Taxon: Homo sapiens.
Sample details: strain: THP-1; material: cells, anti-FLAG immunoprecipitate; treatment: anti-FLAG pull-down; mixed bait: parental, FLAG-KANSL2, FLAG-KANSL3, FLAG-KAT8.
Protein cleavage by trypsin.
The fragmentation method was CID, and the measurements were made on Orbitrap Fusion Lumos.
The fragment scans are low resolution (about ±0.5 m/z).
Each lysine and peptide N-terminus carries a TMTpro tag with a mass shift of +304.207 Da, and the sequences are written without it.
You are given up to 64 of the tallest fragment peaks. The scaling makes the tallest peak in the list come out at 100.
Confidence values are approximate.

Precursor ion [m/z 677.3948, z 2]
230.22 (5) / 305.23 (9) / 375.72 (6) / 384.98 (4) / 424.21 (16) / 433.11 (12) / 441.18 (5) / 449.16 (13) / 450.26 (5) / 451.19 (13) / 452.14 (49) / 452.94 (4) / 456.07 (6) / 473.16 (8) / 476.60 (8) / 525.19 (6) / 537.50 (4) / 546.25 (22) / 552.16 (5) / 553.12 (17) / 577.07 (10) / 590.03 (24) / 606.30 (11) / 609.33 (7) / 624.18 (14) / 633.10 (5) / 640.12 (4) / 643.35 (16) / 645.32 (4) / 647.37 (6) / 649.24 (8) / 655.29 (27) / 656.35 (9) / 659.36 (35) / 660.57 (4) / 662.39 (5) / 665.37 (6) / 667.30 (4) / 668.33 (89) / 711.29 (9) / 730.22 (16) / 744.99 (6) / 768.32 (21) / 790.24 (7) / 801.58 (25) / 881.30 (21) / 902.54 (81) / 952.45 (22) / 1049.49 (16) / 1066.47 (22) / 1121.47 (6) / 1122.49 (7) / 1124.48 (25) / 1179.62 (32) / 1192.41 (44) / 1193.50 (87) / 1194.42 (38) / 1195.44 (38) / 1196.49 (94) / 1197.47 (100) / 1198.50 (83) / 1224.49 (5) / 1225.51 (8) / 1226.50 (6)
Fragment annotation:
| m/z | ion |
|---|---|
| 473.16 | y4+ |
| 643.35 | y6+ +GI |
| 730.22 | y7+ +S |
| 801.58 | y8+ +A |
| 902.54 | y9+ +T |
| 452.14 | b1+ +F |
| 553.12 | b2+ +T |
| 624.18 | b3+ +A |
| 711.29 | b4+ +S |
| 768.32 | b5+ +G |
| 881.30 | b6+ +I |
| 952.45 | b7+ +A |
| 1066.47 | b8+ +N |
| 1179.62 | b9+ +L |
| 456.07 | y4-NH3+ |
| 606.30 | b3-H2O+ |
| 1049.49 | b8-NH3+ |
| 424.21 | a1+ |
| 525.19 | a2+ |
| 668.33 | prec-H2O++ |
Candidate: FTASGIANLR
Confidence in the match: 99%
Modifications: only the fixed ones; Chemical formula: C54[13C]7H101N15[15N]2O17; Share of listed intensity explained: 38%; Source protein: KAT8 regulatory NSL complex subunit 1 (KANSL1, Q7Z3B3); Location: 383-392; Organism: Homo sapiens; Measured neutral mass: 1352.775 Da